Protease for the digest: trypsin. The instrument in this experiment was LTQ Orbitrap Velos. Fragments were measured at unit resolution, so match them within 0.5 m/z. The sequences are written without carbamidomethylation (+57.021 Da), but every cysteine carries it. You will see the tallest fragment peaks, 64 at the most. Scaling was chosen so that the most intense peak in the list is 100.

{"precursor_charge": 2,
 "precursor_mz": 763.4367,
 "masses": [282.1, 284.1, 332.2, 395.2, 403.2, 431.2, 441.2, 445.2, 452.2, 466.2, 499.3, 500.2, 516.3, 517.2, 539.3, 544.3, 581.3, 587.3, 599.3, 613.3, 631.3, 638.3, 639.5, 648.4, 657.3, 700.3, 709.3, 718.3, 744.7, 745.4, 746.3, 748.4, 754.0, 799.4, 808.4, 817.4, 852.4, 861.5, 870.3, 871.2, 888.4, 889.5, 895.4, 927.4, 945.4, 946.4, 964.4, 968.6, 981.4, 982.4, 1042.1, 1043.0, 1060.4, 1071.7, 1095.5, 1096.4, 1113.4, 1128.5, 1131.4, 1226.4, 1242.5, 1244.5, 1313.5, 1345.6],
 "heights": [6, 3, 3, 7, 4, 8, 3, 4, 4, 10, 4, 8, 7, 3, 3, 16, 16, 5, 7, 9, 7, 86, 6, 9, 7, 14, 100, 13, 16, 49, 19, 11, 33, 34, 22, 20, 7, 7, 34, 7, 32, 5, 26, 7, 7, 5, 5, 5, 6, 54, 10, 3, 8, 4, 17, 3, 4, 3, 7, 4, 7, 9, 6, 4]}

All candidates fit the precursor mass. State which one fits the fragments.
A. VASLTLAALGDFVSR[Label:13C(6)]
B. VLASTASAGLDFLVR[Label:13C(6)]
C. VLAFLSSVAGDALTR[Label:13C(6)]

C: VLAFLSSVAGDALTR[Label:13C(6)]. Counting the matched b and y ions gives 3 for A, 6 for B and 25 for C.

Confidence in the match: almost certain
Fragment assignments: y2 at 282.1; b3 at 284.1; y3 at 395.2; a4 at 403.2; b4 at 431.2; y4 at 466.2; a5 at 516.3; b5 at 544.3; y5 at 581.3; b6-H2O at 613.3; b6 at 631.3; y6 at 638.3; y6 iso1 at 639.5; y13-H2O^2+ at 648.4; y13^2+ at 657.3; b7-H2O at 700.3; y7 at 709.3; b7 at 718.3; p-H2O^2+ at 754.0; b8-H2O at 799.4; y8 at 808.4; b8 at 817.4; b9 at 888.4; b9 iso1 at 889.5; y9 at 895.4; b10-H2O at 927.4; b10 at 945.4; b10 iso1 at 946.4; y10-H2O at 964.4; y10 at 982.4; b11 at 1060.4; y11 at 1095.5; y11 iso1 at 1096.4; b12 at 1131.4; y12 at 1242.5; b13 at 1244.5; b14 at 1345.6